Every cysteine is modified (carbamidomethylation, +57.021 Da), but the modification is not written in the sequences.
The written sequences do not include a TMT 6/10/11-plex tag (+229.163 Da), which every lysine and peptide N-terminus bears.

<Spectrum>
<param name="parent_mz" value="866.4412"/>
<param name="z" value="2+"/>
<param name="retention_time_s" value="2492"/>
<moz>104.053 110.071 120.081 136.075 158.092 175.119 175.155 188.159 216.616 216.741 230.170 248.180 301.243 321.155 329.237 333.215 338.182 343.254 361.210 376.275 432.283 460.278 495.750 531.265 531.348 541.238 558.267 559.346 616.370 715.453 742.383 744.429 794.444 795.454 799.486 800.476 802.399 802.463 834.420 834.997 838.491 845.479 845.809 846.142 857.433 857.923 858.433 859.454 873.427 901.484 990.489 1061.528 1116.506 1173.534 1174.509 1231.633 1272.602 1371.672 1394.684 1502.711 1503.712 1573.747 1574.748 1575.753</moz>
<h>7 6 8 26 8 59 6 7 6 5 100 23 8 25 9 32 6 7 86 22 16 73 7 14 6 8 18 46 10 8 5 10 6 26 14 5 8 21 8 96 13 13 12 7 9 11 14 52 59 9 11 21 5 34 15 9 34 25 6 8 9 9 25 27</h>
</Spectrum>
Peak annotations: 175.119 is y_1+ +R | 338.182 is y_2+ +Y | 558.267 is y_4+ +GY | 742.383 is y_6+ +AI | 873.427 is y_7+ +M | 1116.506 is y_9+ +QD | 1173.534 is y_10+ +G | 1272.602 is y_11+ +V | 1371.672 is y_12+ +V | 361.210 is b_1+ +M | 460.278 is b_2+ +V | 559.346 is b_3+ +V | 616.370 is b_4+ +G | 744.429 is b_5+ +Q | 859.454 is b_6+ +D | 990.489 is b_7+ +M | 1061.528 is b_8+ +A | 1231.633 is b_10+ +IG | 158.092 is y_1-NH3+ | 321.155 is y_2-NH3+ | 541.238 is y_4-NH3+ | 333.215 is a_1+ | 432.283 is a_2+ | 531.348 is a_3+ | 857.433 is precursor-H2O++ | 857.923 is precursor-NH3++ | 104.053 is imm. M | 136.075 is imm. Y | 230.170 is whole tag
Interpretation: MVVGQDMAIGYYR (confident)
PTMs: only the fixed ones; Error: -0.5 ppm; Cleavages seen: 12 of 12; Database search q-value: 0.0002; From protein: Bacteriocin (DQK91_03030, A0A6P1ZMJ8); Neutral mass: 1730.868 Da

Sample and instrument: The analysed material came from Oceanidesulfovibrio marinus. Sample details: run type: fraction series; strain: CS1; material: cells. Enzyme used for proteolysis: trypsin. Acquisition details: instrument Q Exactive Plus, fragmentation HCD.